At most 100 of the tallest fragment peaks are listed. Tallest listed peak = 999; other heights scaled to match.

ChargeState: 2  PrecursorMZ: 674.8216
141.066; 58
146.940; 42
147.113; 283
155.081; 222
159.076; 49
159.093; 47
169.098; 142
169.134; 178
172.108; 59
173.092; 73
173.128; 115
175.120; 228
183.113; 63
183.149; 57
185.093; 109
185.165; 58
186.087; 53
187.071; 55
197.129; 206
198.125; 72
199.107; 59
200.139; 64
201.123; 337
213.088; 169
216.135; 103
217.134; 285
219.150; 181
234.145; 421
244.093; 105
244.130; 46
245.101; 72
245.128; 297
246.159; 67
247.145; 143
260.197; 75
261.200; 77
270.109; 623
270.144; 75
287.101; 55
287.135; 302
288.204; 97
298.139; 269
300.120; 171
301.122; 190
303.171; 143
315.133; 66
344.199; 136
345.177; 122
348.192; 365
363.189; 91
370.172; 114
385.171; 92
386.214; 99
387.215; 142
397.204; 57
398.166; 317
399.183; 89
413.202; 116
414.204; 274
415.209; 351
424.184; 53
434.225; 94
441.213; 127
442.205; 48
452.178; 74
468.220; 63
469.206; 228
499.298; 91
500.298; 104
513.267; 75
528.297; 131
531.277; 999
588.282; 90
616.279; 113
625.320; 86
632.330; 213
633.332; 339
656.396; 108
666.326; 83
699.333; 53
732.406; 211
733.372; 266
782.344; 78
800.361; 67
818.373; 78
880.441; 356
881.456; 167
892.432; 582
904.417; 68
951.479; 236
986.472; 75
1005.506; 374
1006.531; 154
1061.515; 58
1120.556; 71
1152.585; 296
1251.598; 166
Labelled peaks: 147.113 (y1 +K) | 234.145 (y2 +S) | 363.189 (y3 +E) | 434.225 (y4 +A) | 531.277 (y5 +P) | 632.330 (y6 +T) | 733.372 (y7 +T) | 880.441 (y8 +F) | 951.479 (y9 +A) | 1251.598 (y12 +GDQ) | 155.081 (b2 +PG) | 270.109 (b3 +D) | 398.166 (b4 +Q) | 469.206 (b5 +A) | 616.279 (b6 +F) | 818.373 (b8 +TT) | 986.472 (b10 +PA) | 216.135 (y2-H2O) | 345.177 (y3-H2O) | 513.267 (y5-H2O) | 1061.515 (y10-H2O) | 452.178 (b5-NH3) | 800.361 (b8-H2O) | 370.172 (a4) | 441.213 (a5) | 588.282 (a6) | 270.144 (int(TPA)) | 298.139 (int(PAE)) | 315.133 (int(DQA)) | 385.171 (int(PAES))
Peptide call: PGDQAFTTPAESK (very strong, 99%)
Formula: C58H89N15O22
Calculated monoisotopic mass: 1347.6307 Da
Matched intensity: 39%
Protein match: ABC-type transporter, periplasmic component (Rmet_3518, Q1LHI6)
Peptide ends: one end was not made by the enzyme
Order taken from the database: none

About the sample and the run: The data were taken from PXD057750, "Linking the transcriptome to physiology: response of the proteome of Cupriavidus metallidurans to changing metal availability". Species: Cupriavidus metallidurans CH34. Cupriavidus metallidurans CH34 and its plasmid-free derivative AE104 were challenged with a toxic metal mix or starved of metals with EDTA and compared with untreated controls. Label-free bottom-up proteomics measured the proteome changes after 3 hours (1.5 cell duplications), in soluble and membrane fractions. Experimental condition: medium: Tris-buffered mineral salt medium with sodium gluconate. The sample was digested using trypsin. Instrument = Orbitrap Exploris 480; fragmentation = HCD.